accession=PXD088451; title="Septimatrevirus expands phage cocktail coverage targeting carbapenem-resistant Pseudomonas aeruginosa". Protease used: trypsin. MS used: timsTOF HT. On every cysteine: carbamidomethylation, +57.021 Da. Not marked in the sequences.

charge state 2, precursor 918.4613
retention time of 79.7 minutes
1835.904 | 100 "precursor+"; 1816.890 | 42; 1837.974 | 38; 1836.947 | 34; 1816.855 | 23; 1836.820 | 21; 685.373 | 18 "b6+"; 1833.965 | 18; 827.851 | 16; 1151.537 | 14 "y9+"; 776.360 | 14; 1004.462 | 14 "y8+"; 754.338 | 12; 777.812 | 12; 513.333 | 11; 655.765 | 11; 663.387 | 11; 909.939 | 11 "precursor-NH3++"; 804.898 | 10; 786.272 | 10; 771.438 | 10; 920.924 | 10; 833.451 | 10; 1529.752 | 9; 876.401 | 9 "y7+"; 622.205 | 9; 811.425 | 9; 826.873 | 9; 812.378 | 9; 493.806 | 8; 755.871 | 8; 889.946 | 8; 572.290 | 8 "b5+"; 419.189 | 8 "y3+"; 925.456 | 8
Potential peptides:
- VELETLFQTDQLEDR (confidence 90%)
Modifications: none; Theoretical neutral mass: 1834.8949 Da; Bonds covered: 5 of 14; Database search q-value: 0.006; Precursor neutral mass: 1834.908 Da